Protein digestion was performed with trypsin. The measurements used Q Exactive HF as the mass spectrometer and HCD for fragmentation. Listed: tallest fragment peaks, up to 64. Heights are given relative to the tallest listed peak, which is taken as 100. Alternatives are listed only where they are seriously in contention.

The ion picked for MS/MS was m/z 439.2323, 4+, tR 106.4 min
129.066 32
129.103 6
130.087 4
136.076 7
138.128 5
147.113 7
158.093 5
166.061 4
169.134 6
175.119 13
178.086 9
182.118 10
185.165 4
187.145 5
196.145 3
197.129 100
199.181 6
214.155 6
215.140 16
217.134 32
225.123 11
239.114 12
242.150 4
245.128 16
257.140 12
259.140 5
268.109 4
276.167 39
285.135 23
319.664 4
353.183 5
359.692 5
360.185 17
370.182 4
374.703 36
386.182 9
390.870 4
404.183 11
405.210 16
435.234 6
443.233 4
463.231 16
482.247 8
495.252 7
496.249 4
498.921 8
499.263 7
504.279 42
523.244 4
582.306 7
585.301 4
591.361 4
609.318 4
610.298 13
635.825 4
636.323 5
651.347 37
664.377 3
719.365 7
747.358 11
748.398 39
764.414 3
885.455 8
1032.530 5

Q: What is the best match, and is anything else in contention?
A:
  EIQLTHFHPFVETR (prob. 99%)

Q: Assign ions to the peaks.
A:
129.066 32 n/a
129.103 6 n/a
130.087 4 n/a
136.076 7 n/a
138.128 5 n/a
147.113 7 n/a
158.093 5 y(1)-NH3
166.061 4 n/a
169.134 6 n/a
175.119 13 y(1)
178.086 9 n/a
182.118 10 n/a
185.165 4 n/a
187.145 5 n/a
196.145 3 n/a
197.129 100 n/a
199.181 6 n/a
214.155 6 n/a
215.140 16 a(2)
217.134 32 n/a
225.123 11 b(2)-H2O
239.114 12 n/a
242.150 4 n/a
245.128 16 n/a
257.140 12 n/a
259.140 5 y(2)-NH3
268.109 4 n/a
276.167 39 y(2)
285.135 23 n/a
319.664 4 n/a
353.183 5 b(3)-H2O
359.692 5 n/a
360.185 17 n/a
370.182 4 n/a
374.703 36 y(6)++
386.182 9 internal THF
390.870 4 n/a
404.183 11 n/a
405.210 16 y(3)
435.234 6 b(7)++
443.233 4 y(7)++
463.231 16 n/a
482.247 8 n/a
495.252 7 b(8)-NH3++
496.249 4 n/a
498.921 8 n/a
499.263 7 n/a
504.279 42 y(4)
523.244 4 internal THFH
582.306 7 n/a
585.301 4 y(9)++
591.361 4 n/a
609.318 4 n/a
610.298 13 n/a
635.825 4 y(10)++
636.323 5 y(10)++ 13C
651.347 37 y(5)
664.377 3 n/a
719.365 7 n/a
747.358 11 n/a
748.398 39 y(6)
764.414 3 n/a
885.455 8 y(7)
1032.530 5 y(8)

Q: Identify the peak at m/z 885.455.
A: That's y(7) at m/z 885.455, in other words the last 7 residues (HPFVETR), charge 1+.